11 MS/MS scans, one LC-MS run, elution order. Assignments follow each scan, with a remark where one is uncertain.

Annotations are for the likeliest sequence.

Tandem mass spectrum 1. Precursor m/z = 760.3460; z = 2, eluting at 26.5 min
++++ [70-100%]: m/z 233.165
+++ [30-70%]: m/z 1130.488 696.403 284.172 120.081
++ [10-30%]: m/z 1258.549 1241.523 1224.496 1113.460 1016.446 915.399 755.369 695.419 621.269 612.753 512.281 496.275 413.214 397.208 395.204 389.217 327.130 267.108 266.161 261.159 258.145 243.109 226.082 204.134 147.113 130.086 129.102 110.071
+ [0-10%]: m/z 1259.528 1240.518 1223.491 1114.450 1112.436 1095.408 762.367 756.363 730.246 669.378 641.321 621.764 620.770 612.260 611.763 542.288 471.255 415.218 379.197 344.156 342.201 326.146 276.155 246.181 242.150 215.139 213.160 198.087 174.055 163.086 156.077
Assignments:
- y1, 147.113
- y2, 284.172
- y3, 413.214
- y4, 512.281
- y5, 641.321
- y6, 755.369
- y7, 915.399
- y8, 1016.446
- y9, 1130.488
- y10, 1258.549
- b2, 261.159
- b3, 389.217
- y1-H2O, 129.102
- y1-NH3, 130.086
- y2-H2O, 266.161
- y3-H2O, 395.204
- y9-NH3, 1113.460
- y10-NH3, 1241.523
- y10-H2O^2, 620.770
- y10-NH3^2, 621.269
- a2, 233.165
- int. IQ, 242.150
- int. QN, 243.109
- int. EH, 267.108
- int. QNT-H2O, 326.146
- int. QNT, 344.156
- H immonium, 110.071
- F immonium, 120.081
Interpretation: FIQNTC[Carbamidomethyl]NEVEHK selected as M+1 (0.40); alternatively FIQ[Deamidated]NTC[Carbamidomethyl]NEVEHK (0.35); alternatively FIQN[Deamidated]TC[Carbamidomethyl]NEVEHK (0.10)

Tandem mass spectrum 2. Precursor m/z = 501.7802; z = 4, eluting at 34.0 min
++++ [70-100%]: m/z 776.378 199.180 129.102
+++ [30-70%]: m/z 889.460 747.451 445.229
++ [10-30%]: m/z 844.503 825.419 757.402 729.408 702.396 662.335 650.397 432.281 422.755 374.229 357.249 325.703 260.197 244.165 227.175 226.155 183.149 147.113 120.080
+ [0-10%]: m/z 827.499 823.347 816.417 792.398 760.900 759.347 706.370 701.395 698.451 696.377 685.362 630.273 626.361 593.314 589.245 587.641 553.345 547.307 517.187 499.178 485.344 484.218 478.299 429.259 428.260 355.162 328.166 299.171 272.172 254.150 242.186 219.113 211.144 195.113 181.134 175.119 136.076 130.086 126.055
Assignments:
- y1, 147.113
- y2, 260.197
- y3, 357.249
- y4, 485.344
- y6, 698.451
- y7, 827.499
- y8^2, 478.299
- y12^2, 696.377
- y13^2, 760.900
- y14^2, 825.419
- y15^2, 889.460
- y15^3, 593.314
- b2, 227.175
- y1-H2O, 129.102
- y1-NH3, 130.086
- y2-H2O, 242.186
- y14-H2O^2, 816.417
- a2, 199.180
- F immonium, 120.080
Interpretation: IIKEESDSFKENVKPIK (0.99)

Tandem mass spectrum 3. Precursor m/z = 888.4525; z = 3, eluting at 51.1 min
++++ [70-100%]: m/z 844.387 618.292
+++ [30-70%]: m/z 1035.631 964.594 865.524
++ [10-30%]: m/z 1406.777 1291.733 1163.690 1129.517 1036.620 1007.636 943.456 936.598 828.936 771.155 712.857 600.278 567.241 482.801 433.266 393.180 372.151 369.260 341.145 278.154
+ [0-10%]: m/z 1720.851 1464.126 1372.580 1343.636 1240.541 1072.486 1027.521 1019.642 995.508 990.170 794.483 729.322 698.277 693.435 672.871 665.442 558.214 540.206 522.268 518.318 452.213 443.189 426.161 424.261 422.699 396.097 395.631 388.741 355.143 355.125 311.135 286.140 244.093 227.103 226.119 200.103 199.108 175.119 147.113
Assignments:
- y1, 147.113
- y2, 278.154
- y3, 393.180
- y5, 618.292
- y7, 844.387
- y7^2, 422.699
- y8, 943.456
- y10, 1129.517
- b3, 369.260
- b6, 693.435
- b7, 794.483
- b8, 865.524
- b8^2, 433.266
- b9, 964.594
- b9^2, 482.801
- b10, 1035.631
- b10^2, 518.318
- b11, 1163.690
- b13, 1406.777
- y5-H2O, 600.278
- y6-H2O, 729.322
- y11-NH3, 1240.541
- b7-H2O^2, 388.741
- b8-H2O^2, 424.261
- a6, 665.442
- a9, 936.598
- a10, 1007.636
- int. PE-CO, 199.108
- int. AQ, 200.103
- int. PQ, 226.119
- int. PE, 227.103
- int. QN[Deamidated], 244.093
- int. GEV, 286.140
- int. PQD, 341.145
- int. QQN[Deamidated], 372.151
- int. AQQN[Deamidated], 443.189
- int. PEPQ, 452.213
- int. PEPQD, 567.241
- int. PEPQDM, 698.277
Interpretation: VLRPQVTAVAQQN[Deamidated]QGEVPEPQDMK (0.85); alternatively VLRPQVTAVAQQ[Deamidated]NQGEVPEPQDMK (0.10)
Too few site-determining ions to place the modification firmly.

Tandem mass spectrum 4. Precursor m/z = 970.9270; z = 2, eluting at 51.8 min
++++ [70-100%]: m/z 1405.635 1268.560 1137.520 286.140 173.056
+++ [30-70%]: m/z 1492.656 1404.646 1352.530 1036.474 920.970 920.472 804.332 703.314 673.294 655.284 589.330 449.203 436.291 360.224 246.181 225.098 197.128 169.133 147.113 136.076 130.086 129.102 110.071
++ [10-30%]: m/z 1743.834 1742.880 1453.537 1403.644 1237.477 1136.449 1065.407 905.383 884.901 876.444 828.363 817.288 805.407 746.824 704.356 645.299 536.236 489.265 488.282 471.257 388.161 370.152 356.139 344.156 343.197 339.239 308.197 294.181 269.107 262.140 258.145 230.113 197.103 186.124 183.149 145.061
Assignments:
- y1, 147.113
- y2, 246.181
- y3, 360.224
- y4, 488.282
- y5, 589.330
- y6, 704.356
- y7, 805.407
- y8, 876.444
- y9, 1036.474
- y10, 1137.520
- y11, 1268.560
- y12^2, 703.314
- y13, 1492.656
- y13^2, 746.824
- y14^2, 828.363
- y15^2, 884.901
- b1, 173.056
- b2, 286.140
- b3, 449.203
- b4, 536.236
- b5, 673.294
- b6, 804.332
- b7, 905.383
- b8, 1065.407
- b9, 1136.449
- b11, 1352.530
- y1-H2O, 129.102
- y1-NH3, 130.086
- y3-NH3, 343.197
- y4-NH3, 471.257
- b5-H2O, 655.284
- a1, 145.061
- a2, 258.145
- a5, 645.299
- int. SH-CO, 197.103
- int. SH, 225.098
- int. TQ, 230.113
- int. HM, 269.107
- int. TQN, 344.156
- int. SHM, 356.139
- int. HMT, 370.152
- int. YSH, 388.161
- H immonium, 110.071
- Y immonium, 136.076
Interpretation: [Carbamyl]-EIYSHMTC[Carbamidomethyl]ATDTQNVK (0.99)

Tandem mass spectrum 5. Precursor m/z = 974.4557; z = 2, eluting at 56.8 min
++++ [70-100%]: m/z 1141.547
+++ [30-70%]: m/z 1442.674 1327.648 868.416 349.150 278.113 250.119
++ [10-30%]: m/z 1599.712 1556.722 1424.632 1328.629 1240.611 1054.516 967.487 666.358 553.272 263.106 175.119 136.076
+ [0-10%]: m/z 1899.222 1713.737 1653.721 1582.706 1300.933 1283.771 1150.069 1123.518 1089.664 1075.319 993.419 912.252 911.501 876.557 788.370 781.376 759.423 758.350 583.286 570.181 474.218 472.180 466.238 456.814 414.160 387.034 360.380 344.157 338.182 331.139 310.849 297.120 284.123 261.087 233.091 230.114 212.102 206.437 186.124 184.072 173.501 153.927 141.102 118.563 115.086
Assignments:
- y1, 175.119
- y2, 338.182
- y3, 466.238
- y4, 553.272
- y5, 666.358
- y6, 781.376
- y7, 868.416
- y8, 967.487
- y9, 1054.516
- y10, 1141.547
- y11, 1240.611
- y12, 1327.648
- y13, 1442.674
- b2, 278.113
- b3, 349.150
- b2-NH3, 261.087
- b3-H2O, 331.139
- a2, 250.119
- int. AR[Deamidated]D, 344.157
- Y immonium, 136.076
Interpretation: NYAR[Deamidated]DSVSSVSDISQYR (0.99)

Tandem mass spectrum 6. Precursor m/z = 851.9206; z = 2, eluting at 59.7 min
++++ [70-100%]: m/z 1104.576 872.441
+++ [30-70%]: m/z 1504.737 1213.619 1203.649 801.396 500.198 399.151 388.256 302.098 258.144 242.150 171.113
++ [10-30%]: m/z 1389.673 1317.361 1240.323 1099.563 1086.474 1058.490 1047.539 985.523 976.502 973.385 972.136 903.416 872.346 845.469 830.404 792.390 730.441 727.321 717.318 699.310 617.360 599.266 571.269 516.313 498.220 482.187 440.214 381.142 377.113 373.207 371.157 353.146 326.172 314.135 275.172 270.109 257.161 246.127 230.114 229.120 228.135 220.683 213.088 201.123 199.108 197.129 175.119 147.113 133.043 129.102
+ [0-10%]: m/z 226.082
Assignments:
- y1, 147.113
- y2, 275.172
- y3, 388.256
- y4, 516.313
- y5, 617.360
- y6, 730.441
- y7, 845.469
- y8, 976.502
- y9, 1047.539
- y10, 1104.576
- y11, 1203.649
- y14, 1504.737
- y15^2, 801.396
- b2, 199.108
- b3, 314.135
- b4, 371.157
- b5, 500.198
- b6, 599.266
- b8, 727.321
- b10, 973.385
- b11, 1086.474
- y1-H2O, 129.102
- y2-H2O, 257.161
- y2-NH3, 258.144
- y15-H2O^2, 792.390
- b4-H2O, 353.146
- b5-H2O, 482.187
- a2, 171.113
- a6, 571.269
- int. EV-CO, 201.123
- int. PN[Deamidated], 213.088
- int. VGA, 228.135
- int. EV, 229.120
- int. TQ, 230.114
- int. QL, 242.150
- int. PN[Deamidated]G, 270.109
- int. N[Deamidated]GE, 302.098
- int. PN[Deamidated]GE, 399.151
- int. PN[Deamidated]GEV, 498.220
Interpretation: TPN[Deamidated]GEVGAMDLTQLQK (0.99)

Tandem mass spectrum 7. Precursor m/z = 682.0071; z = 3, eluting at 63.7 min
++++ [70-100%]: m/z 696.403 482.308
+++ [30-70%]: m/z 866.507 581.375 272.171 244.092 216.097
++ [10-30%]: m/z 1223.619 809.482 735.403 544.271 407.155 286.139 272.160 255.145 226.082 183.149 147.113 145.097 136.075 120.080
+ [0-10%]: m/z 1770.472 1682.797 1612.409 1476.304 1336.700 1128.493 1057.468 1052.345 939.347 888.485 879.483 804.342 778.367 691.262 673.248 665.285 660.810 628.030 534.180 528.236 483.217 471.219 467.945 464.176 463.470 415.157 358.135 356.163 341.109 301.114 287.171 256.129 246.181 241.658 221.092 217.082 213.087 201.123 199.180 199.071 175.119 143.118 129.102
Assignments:
- y1, 175.119
- y2, 272.171
- y4, 482.308
- y4^2, 241.658
- y5, 581.375
- y6, 696.403
- y7, 809.482
- y8, 866.507
- b2, 244.092
- b3, 407.155
- b4, 464.176
- y2-NH3, 255.145
- b2-H2O, 226.082
- b5-NH3, 534.180
- b6-NH3, 691.262
- a2, 216.097
- int. YG, 221.092
- int. GID, 286.139
- int. GNE, 301.114
- int. GGNE, 358.135
- Y immonium, 136.075
Interpretation: NEYGSR[Deamidated]IGGNEGIDVPIPR (0.95)

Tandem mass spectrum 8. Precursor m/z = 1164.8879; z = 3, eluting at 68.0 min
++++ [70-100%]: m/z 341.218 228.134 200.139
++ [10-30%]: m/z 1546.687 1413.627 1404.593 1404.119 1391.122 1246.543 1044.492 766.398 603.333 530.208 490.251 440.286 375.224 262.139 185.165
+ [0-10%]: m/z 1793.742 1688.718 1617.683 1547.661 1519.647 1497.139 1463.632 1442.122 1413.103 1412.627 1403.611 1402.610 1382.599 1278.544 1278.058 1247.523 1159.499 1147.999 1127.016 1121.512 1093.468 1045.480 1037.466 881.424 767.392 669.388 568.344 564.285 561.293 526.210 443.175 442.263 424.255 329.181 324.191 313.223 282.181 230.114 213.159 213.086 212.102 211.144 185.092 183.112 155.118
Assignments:
- y2, 262.139
- y3, 375.224
- y4, 490.251
- y5, 603.333
- y6, 766.398
- y7, 881.424
- y8, 1044.492
- y10, 1246.543
- y14, 1546.687
- y26^2, 1412.627
- b2, 228.134
- b3, 341.218
- b4, 440.286
- b5, 568.344
- b6, 669.388
- y26-H2O^2, 1403.611
- y26-NH3^2, 1404.119
- b3-NH3, 324.191
- a2, 200.139
- a3, 313.223
- int. SP, 185.092
- int. LV-CO, 185.165
- int. QT-H2O, 212.102
- int. LV, 213.159
- int. QT, 230.114
- int. VQT, 329.181
- int. LVQT, 442.263
- int. PESE, 443.175
- int. PESES, 530.208
Interpretation: NILVQTPESESPQ[Deamidated]SHRAAGSGVSDYDYLDLDK (0.65); alternatively NILVQTPESESPQSHRAAGSGVSDYDYLDLDK selected as M+1 (0.35)
The extra dalton could be deamidation or an isotope peak.

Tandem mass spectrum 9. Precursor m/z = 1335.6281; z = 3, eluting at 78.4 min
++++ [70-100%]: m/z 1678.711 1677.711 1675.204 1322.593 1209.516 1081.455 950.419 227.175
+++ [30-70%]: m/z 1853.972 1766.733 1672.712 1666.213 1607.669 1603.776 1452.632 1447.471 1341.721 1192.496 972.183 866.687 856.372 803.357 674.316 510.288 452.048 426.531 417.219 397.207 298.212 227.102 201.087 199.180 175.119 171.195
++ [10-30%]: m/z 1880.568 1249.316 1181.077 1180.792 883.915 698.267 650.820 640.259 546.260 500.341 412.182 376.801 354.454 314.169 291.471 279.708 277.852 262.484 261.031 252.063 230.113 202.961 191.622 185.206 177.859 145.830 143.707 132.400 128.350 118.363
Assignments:
- y1, 175.119
- y3, 417.219
- y4, 546.260
- y5, 674.316
- y6, 803.357
- y7, 950.419
- y8, 1081.455
- y9, 1209.516
- y10, 1322.593
- y13, 1677.711
- b2, 227.175
- b3, 298.212
- y9-NH3, 1192.496
- y29-NH3^2, 1666.213
- b5-H2O, 510.288
- a2, 199.180
- int. LAE, 314.169
- int. PELG, 397.207
- y13 M+1, 1678.711
Interpretation: ILAETQPELGTWGDGKGEDELSPEEIQMFEQENQR selected as M+1 (0.90)

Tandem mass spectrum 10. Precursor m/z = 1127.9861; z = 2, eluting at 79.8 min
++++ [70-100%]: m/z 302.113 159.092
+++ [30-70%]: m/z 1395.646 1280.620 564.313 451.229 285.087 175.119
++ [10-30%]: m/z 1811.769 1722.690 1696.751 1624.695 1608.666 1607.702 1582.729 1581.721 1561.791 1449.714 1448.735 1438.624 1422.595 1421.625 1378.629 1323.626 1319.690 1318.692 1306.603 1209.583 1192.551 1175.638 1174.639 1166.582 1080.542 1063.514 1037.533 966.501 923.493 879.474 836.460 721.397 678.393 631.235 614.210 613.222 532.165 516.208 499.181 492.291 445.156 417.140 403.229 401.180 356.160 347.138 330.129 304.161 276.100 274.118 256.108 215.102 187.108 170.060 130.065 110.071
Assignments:
- y1, 175.119
- y2, 304.161
- y3, 451.229
- y4, 564.313
- y5, 721.397
- y7, 879.474
- y8, 966.501
- y9, 1080.542
- y10, 1209.583
- y11, 1323.626
- b2, 302.113
- b3, 401.180
- b4, 516.208
- b5, 631.235
- y9-NH3, 1063.514
- y10-NH3, 1192.551
- y11-NH3, 1306.603
- y12-NH3, 1421.625
- y13-NH3, 1607.702
- b5-H2O, 613.222
- a2, 274.118
- int. DV-CO, 187.108
- int. DV, 215.102
- int. DVD, 330.129
- int. DDW, 417.140
- int. DVDD, 445.156
- int. DDWD, 532.165
- W immonium, 159.092
Interpretation: WDVDDWDNENSSAR[Deamidated]LFER (0.95)

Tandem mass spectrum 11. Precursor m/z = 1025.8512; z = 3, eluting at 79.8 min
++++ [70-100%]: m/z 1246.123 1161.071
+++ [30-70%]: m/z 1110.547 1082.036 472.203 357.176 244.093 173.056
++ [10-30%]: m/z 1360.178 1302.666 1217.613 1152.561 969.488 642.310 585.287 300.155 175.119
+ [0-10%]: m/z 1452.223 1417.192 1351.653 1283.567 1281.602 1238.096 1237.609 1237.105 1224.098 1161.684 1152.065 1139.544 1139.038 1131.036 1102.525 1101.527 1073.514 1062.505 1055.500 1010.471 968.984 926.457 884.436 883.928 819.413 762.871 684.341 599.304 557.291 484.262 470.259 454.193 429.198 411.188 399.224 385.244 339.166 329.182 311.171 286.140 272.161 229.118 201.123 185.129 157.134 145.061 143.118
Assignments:
- y1, 175.119
- y4, 484.262
- y6, 684.341
- y11, 1281.602
- y13^2, 762.871
- y14^2, 819.413
- y15^2, 883.928
- y17^2, 968.984
- y19^2, 1082.036
- y20^2, 1110.547
- y21^2, 1161.071
- y22^2, 1217.613
- y23^2, 1246.123
- y24^2, 1302.666
- y25^2, 1360.178
- b1, 173.056
- b2, 244.093
- b3, 357.176
- b4, 472.203
- b5, 585.287
- b6, 642.310
- y19-NH3^2, 1073.514
- y21-H2O^2, 1152.065
- y21-NH3^2, 1152.561
- y23-NH3^2, 1237.609
- y25-NH3^2, 1351.653
- b3-H2O, 339.166
- b4-H2O, 454.193
- a1, 145.061
- a3, 329.182
- a5, 557.291
- int. AL-CO, 157.134
- int. AL, 185.129
- int. IS, 201.123
- int. LD, 229.118
- int. GIT, 272.161
- int. DLG, 286.140
- int. ALD, 300.155
- int. LGIT, 385.244
- int. LDLG, 399.224
- int. EGIE, 429.198
- y15^2 M+1, 884.436
- y17^2 M+1, 969.488
Interpretation: [Carbamyl]-EALDLGITGPEGIEISRPEELEAEATHR (0.90)

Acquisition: Sample source (organism): Homo sapiens. Digestion of the proteins employed trypsin. Dissociation method: HCD.